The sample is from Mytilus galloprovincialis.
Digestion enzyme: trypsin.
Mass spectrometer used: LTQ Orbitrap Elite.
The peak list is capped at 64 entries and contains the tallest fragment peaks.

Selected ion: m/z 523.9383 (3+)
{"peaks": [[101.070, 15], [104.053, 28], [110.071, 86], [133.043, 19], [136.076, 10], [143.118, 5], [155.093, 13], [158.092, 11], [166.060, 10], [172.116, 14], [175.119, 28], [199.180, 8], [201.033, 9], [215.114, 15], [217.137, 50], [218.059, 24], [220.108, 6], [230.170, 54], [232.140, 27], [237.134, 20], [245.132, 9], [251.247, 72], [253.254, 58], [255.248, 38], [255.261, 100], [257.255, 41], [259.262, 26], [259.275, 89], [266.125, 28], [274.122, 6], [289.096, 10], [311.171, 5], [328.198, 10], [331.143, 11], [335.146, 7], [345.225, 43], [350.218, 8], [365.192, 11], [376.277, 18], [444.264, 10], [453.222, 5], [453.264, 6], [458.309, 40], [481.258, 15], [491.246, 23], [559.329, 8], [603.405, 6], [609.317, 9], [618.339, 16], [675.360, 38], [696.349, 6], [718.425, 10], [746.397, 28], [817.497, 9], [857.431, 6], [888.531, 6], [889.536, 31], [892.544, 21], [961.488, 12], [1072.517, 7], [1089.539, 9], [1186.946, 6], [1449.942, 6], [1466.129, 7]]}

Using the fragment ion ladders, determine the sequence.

The 3+ precursor ion, m/z 523.9383, has neutral mass 1568.793 Da.

y series, C-terminal end first, starting from the mass of water plus a proton (19.018):
y1 175.119: +156.101 = R
y2 232.140: +57.021 = G
y3 345.225: +113.085 = L/I
y4 458.309: +113.084 = L/I
y5 618.339: +160.030 = C(+57.02)
y6 675.360: +57.021 = G
y7 746.397: +71.037 = A
y9 961.488: +215.091 = a mass that would fit N + T, or Q + S
y10 1089.539: +128.051 = Q
Interval from the last y ion to the full peptide (MH+): 480.26 = a gap of unknown composition

b series, reading in from the N-terminus, initial value a proton (1.007):
b2 245.132: +244.125 = a mass that would fit F + P, or L/I + M
b4 481.258: +236.126 = a mass that would fit H + V
b5 609.317: +128.059 = Q
b6 696.349: +87.032 = S

Between the cleavages of b 696.349 and y 746.397, by the precursor mass: 128.06 = Q

The steps fix [244.125 Da][236.126 Da]QSQAGC[Carbamidomethyl]LLGR, where a mass stands for residues that they leave open. Read L as L or I.

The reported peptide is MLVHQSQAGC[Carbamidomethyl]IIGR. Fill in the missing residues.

Gap 244.125 -> ML (244.125)
Gap 236.126 -> VH (236.127)
Total: 1568.792 Da calculated, 1568.793 Da from the precursor.

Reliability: high
Fragment ions: 110.071 [imm. H] | 217.137 [a2] | 345.225 [y3] | 458.309 [y4] | 675.360 [y6] | 104.053 [imm. M] | 175.119 [y1] | 746.397 [y7] | 232.140 [y2] | 133.043 [imm. C(cam)] | 618.339 [y5] | 215.114 [y2-NH3] | 101.070 [imm. Q] | 481.258 [b4] | 961.488 [y9] | 331.143 [internal GC[Carbamidomethyl]I] | 365.192 [y7-NH3^2] | 158.092 [y1-NH3] | 289.096 [internal AGC[Carbamidomethyl]] | 328.198 [y3-NH3] | 1089.539 [y10] | 245.132 [b2] | 609.317 [b5] | 350.218 [internal LVH] | 1072.517 [y10-NH3] | 857.431 [y8-NH3] | 453.264 [a4] | 696.349 [b6]